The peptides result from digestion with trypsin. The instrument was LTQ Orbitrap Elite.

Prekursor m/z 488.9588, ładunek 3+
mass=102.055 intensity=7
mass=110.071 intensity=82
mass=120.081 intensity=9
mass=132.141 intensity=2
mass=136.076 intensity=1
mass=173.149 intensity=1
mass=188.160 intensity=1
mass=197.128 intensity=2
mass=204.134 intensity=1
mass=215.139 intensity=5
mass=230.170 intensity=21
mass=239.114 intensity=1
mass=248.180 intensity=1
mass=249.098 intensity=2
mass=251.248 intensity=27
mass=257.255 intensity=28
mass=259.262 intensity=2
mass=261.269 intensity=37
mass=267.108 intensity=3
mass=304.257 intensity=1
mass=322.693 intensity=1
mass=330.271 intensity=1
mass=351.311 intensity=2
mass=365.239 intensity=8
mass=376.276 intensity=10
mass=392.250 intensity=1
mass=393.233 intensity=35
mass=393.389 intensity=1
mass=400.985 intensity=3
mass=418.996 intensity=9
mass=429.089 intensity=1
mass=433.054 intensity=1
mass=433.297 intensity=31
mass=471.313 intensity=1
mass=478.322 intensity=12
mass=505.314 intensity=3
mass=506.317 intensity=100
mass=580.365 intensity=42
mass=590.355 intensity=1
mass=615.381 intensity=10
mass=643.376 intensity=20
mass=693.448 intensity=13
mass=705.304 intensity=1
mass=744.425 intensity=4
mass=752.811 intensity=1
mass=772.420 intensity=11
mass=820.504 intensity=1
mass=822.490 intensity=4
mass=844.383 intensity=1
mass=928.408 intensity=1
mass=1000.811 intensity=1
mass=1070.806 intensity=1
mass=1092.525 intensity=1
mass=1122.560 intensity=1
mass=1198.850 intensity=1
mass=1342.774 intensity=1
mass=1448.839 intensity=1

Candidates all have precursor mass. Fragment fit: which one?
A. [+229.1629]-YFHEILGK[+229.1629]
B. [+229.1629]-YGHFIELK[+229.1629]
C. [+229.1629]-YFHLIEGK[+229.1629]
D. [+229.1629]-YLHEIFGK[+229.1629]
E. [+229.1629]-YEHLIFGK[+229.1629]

D; [+229.1629]-YLHEIFGK[+229.1629]. Count the b and y ions that match: 3 for A, 2 for B, 3 for C, 9 for D and 6 for E.

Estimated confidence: secure
Explained peaks: 506.317 [b2]; 110.071 [Imm-H]; 580.365 [y3]; 393.233 [b1]; 433.297 [y2]; 230.170 [tag ion]; 643.376 [b3]; 693.448 [y4]; 478.322 [a2]; 772.420 [b4]; 615.381 [a3]; 376.276 [y1]; 120.081 [Imm-F]; 365.239 [a1]; 102.055 [Imm-E]; 822.490 [y5]; 744.425 [a4]; 267.108 [int(HE)]; 249.098 [int(HE-H2O)]; 239.114 [int(HE-CO)]; 136.076 [Imm-Y]